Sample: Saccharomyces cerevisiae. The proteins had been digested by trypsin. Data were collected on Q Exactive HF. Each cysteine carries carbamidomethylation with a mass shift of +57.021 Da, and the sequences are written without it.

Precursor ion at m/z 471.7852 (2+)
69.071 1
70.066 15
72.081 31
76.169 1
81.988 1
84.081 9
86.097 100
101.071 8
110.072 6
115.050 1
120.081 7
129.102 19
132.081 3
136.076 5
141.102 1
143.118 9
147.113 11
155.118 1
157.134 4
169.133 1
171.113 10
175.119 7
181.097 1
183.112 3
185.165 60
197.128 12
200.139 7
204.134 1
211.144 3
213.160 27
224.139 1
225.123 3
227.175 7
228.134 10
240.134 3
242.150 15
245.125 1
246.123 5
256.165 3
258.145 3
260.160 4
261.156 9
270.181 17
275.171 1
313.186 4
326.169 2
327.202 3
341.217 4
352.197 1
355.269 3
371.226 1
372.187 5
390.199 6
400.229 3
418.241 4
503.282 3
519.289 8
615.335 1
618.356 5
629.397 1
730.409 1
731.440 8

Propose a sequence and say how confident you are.
VINLIEGGK
Assignment confidence: 0.99

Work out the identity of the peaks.
| m/z | ion |
|---|---|
| 72.081 | imm V |
| 84.081 | imm K-NH3 |
| 86.097 | imm L/I |
| 115.050 | GG internal |
| 129.102 | y1-H2O |
| 147.113 | y1 |
| 185.165 | a2 |
| 200.139 | IN-CO internal |
| 204.134 | y2 |
| 213.160 | b2 |
| 227.175 | LI internal |
| 228.134 | IN internal |
| 261.156 | y3 |
| 327.202 | b3 |
| 341.217 | INL internal |
| 372.187 | y4-H2O |
| 390.199 | y4 |
| 503.282 | y5 |
| 730.409 | y7 |

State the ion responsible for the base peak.
The peak at m/z 86.097 is assigned to imm L/I, which represents the immonium ion of leucine or isoleucine.

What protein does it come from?
E3 ubiquitin-protein ligase TOM1 (TOM1, Q03280), residues 3080 to 3088.